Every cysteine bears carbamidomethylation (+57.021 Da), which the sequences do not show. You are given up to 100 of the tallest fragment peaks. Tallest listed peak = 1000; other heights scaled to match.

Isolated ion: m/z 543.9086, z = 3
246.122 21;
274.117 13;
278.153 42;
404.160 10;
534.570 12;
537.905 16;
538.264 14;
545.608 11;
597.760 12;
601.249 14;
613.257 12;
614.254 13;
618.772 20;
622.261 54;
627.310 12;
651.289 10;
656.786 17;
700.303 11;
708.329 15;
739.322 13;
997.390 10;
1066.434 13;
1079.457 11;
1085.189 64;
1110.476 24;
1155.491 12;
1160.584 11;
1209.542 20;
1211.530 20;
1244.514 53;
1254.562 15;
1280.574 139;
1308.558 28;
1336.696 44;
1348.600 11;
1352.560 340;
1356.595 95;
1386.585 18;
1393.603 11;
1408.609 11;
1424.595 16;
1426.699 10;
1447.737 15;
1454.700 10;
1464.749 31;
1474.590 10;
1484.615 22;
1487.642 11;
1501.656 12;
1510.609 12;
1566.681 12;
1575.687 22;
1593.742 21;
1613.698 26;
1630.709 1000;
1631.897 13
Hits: not identified
Precursor neutral mass: 1628.704 Da

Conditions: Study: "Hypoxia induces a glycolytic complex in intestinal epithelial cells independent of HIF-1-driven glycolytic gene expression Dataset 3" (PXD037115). Organism(s): Homo sapiens. Caco-2 lysates (1 mg protein) co-immunoprecipitated with Protein A agarose, on-bead digestion, C18 stagetip desalting; Evosep One, 8 cm C18 column, 33 samples/day gradient; Bruker timsTOF Pro, positive mode, PASEF. The digesting enzyme was trypsin. Where isotope peaks gave a fragment's charge, it was converted to its singly charged m/z.